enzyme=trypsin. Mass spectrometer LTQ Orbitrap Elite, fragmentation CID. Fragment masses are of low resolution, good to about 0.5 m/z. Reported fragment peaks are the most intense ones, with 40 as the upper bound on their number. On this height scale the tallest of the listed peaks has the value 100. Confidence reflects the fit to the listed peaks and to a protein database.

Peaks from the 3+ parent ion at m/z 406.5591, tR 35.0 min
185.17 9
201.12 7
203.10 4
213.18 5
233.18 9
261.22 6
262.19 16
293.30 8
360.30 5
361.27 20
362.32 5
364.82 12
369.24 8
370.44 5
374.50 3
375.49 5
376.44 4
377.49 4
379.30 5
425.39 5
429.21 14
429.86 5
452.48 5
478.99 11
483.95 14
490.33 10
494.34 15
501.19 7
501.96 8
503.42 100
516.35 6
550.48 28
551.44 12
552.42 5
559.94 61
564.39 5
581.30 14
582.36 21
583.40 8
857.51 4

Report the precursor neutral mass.
Computed: 1216.655 Da. Method: (m/z − 1.00728) × 3.

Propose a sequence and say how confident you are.
* VLRPFDEVSR 98%

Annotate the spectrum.
* 262.19 = y2 +SR
* 361.27 = y3 +V
* 490.33 = y4 +E
* 425.39 = y7 2+ +PFD
* 503.42 = y8 2+ +R
* 559.94 = y9 2+ +L
* 213.18 = b2 +VL
* 369.24 = b3 +R
* 364.82 = b6 2+ +PFD
* 857.51 = b7 +E
* 429.21 = b7 2+
* 478.99 = b8 2+ +V
* 494.34 = y8-H2O 2+
* 185.17 = a2 or b3 2+
* 362.32 = y3 iso1